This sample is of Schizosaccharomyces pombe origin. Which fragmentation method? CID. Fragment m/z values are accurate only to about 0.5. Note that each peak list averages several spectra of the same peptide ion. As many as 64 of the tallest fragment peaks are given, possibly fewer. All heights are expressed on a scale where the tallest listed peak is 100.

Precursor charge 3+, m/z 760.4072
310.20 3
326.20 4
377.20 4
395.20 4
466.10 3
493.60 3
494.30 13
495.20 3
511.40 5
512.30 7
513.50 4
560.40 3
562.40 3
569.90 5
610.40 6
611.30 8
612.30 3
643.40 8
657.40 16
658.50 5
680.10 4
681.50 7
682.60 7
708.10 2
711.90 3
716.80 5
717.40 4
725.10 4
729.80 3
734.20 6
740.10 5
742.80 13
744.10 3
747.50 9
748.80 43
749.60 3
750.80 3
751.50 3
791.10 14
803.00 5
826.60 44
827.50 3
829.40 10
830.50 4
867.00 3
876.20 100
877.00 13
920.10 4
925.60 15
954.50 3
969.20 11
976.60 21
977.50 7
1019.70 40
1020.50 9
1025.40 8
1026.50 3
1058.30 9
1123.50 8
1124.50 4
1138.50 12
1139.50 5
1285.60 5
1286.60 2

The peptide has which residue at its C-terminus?
K, lysine.

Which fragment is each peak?
y(2)+ = 310.20, y(4)+ = 560.40, y(5)+ = 657.40, y(7)+ = 829.40, y(8)+ = 976.60, y(9)+ = 1123.50, y(13)++ = 747.50, y(14)++ = 791.10, y(15)++ = 826.60, y(16)++ = 876.20, y(17)++ = 925.60, y(18)++ = 969.20, y(19)++ = 1019.70, b(3)-NH3+ = 326.20, b(5)-NH3+ = 512.30, b(10)-H2O+ = 954.50, b(11)-H2O+ = 1025.40, b(12)-H2O+ = 1138.50, b(20)-H2O++ = 1058.30, y(5)+ M+1 = 658.50, y(7)+ M+1 = 830.50, y(8)+ M+1 = 977.50, y(9)+ M+1 = 1124.50, b(12)-H2O+ M+1 = 1139.50

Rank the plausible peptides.
QITSVVASADALFFATPHLYK (0.99)